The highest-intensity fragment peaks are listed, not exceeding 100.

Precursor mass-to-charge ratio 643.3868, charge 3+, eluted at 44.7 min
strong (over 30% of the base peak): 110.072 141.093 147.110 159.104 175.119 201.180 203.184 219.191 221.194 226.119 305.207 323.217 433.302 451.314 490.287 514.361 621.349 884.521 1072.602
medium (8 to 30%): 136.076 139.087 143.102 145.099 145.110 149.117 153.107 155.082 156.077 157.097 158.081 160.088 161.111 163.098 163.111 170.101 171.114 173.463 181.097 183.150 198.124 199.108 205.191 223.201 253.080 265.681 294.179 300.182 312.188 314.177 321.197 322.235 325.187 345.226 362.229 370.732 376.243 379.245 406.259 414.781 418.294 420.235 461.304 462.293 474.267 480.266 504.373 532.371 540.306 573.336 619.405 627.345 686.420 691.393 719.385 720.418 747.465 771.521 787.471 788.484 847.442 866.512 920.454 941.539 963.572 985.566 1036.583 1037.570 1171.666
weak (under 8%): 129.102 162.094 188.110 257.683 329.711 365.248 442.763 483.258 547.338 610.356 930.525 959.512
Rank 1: K[iTRAQ8plex]VPQVSTPTLVEVAR (likely, 75%) or [iTRAQ8plex]-KVPQVSTPTLVEVAR (long shot, 25%)
Measured neutral mass: 1927.139 Da
Fragment ions (first sequence): y1 175.119, y3 345.226, y4 474.267, y5 573.336, y6 686.420, y7 787.471, y8 884.521, y8(2+) 442.763, y9 985.566, y10 1072.602, y11 1171.666, b2 532.371, b4(2+) 379.245, y8-H2O 866.512, b2-H2O 514.361, b2-H2O(2+) 257.683, b4-NH3(2+) 370.732, internal VPQ 325.187, internal PTLVE 540.306

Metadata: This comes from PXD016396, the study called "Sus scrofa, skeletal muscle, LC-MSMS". Sample source (organism): Sus scrofa domesticus. Weaned piglets were fed a control diet (1.31% lysine), a lysine-deficient diet (0.83%), or a lysine-deficient diet followed by rescue with the control level, to test whether satellite cells and the mTORC1 pathway mediate lysine-driven muscle growth. Longissimus dorsi muscle from day 28 was analysed by 8-plex iTRAQ proteomics, with the three diet groups multiplexed in each run. The sample: run type: fraction series; strain: Duroc x Landrace x Large White crossbred; material: longissimus dorsi skeletal muscle; multiplexed diets: control (1.31% lysine), lysine deficiency (0.83% lysine), lysine rescue, pooled reference; fraction: 8. Protease used: trypsin. Instrument used: Orbitrap Fusion. Fragmentation used: HCD.